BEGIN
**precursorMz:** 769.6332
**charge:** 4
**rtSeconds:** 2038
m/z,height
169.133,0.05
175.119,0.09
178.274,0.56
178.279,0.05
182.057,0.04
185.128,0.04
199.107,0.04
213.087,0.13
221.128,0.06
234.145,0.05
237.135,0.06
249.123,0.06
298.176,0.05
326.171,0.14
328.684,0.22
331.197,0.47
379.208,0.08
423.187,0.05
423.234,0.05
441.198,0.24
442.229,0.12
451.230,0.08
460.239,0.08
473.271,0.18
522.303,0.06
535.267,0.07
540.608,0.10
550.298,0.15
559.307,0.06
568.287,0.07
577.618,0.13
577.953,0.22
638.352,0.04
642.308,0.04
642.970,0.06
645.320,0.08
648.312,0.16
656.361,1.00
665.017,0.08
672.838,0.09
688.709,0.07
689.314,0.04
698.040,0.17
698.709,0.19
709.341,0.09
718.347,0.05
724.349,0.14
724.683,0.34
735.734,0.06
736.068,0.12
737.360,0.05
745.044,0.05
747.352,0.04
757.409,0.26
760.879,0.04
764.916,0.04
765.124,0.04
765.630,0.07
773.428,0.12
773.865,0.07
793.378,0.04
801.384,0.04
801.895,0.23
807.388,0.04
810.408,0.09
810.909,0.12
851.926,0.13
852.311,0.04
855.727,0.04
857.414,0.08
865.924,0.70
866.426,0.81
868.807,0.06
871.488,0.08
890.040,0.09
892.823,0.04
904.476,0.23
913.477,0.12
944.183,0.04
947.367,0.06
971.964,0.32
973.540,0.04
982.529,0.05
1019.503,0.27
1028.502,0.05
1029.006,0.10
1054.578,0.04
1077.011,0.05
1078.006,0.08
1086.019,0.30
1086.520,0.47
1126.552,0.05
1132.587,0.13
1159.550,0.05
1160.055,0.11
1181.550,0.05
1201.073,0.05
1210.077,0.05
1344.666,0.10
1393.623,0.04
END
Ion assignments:
- y2, 234.145
- y3, 331.197
- y4, 460.239
- y5, 559.307
- y6, 656.361
- y6^2, 328.684
- y7, 757.409
- y7^2, 379.208
- y8, 904.476
- y9, 1019.503
- y10, 1132.587
- y12, 1344.666
- y12^2, 672.838
- b2, 185.128
- b4, 451.230
- b5, 550.298
- b8, 913.477
- b13^2, 801.895
- b14^2, 865.924
- b14^3, 577.618
- b16^2, 971.964
- b16^3, 648.312
- b17^2, 1028.502
- b18^2, 1086.019
- b18^3, 724.349
- b19^2, 1159.550
- b20^2, 1210.077
- y4-H2O, 442.229
- y6-H2O, 638.352
- b13-NH3^2, 793.378
- b14-NH3^2, 857.414
- b18-H2O^2, 1077.011
- b20-H2O^2, 1201.073
- a4, 423.234
- a5, 522.303
- precursor-NH3^4, 765.124
- int. TP, 199.107
- int. PD, 213.087
- int. FT-CO, 221.128
- int. HV, 237.135
- int. FT, 249.123
- int. TPV, 298.176
- int. PDL, 326.171
- int. PDLD, 441.198
- int. PDLDFT, 689.314
- b14^3 M+1, 577.953
- b18^3 M+1, 724.683
- b14^2 M+1, 866.426
- b17^2 M+1, 1029.006
- b18^2 M+1, 1086.520
- b19^2 M+1, 1160.055
Proposed peptide: LAEHVTYVHMHNK[+42.0106]QPDLDFTPVEPSK selected as M+1 - 0.99
Molecular formula: C138H208N36O42S
Theoretical neutral mass: 3073.4968 Da
Matched intensity: 69%
Bond coverage: 15 of 25
Protein's organism: Saccharomyces cerevisiae
Precursor neutral mass: 3074.504 Da (M+1 peak)
Order not shown by the fragments: L1-A2, E3-H4, T6-V8, H9-K13, P15-D16, S25-K26

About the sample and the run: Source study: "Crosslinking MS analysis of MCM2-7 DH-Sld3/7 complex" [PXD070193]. Sample: Saccharomyces cerevisiae. Experimental condition: run type: fraction series; material: purified MCM2-7 double hexamer-Sld3/Sld7 protein complex; treatment: BS3 crosslinking; dose: 5 mM BS3; extract: tryptic peptides, size exclusion enriched crosslinked peptides; fraction: SEC fraction 7. enzyme=trypsin. Tandem mass spectra were obtained on Orbitrap Fusion Lumos.